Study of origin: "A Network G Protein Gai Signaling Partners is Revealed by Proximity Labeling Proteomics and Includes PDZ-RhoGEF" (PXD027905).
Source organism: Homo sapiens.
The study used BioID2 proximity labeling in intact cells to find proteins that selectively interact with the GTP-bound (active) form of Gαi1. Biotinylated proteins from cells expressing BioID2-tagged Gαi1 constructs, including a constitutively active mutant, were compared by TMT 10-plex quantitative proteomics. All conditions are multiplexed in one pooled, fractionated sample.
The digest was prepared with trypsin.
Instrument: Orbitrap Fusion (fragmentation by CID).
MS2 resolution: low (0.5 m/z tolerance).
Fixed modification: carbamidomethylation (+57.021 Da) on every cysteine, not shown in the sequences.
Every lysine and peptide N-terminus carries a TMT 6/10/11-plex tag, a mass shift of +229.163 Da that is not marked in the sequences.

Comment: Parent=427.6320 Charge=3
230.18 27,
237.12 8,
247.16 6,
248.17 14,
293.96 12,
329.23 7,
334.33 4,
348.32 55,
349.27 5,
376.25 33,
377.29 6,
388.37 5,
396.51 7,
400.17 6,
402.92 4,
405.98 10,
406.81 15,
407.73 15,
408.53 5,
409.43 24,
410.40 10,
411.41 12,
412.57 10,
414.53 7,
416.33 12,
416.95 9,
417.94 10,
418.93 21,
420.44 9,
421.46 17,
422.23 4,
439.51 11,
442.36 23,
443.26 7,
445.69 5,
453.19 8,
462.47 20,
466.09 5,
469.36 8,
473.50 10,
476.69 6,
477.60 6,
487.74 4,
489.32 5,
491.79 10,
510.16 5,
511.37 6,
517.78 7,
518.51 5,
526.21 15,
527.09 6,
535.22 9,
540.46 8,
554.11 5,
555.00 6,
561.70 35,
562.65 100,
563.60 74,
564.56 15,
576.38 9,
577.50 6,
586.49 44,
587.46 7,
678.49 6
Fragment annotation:
293.96	y3 2+
329.23	b1
348.32	b4 2+
376.25	y1
377.29	y1 isotope
473.50	y2
586.49	y3
587.46	y3 isotope
Top candidate: VRPLLPK
Posterior probability: 0.75
Next best: something unlisted - 0.25
Observed mass: 1279.874 Da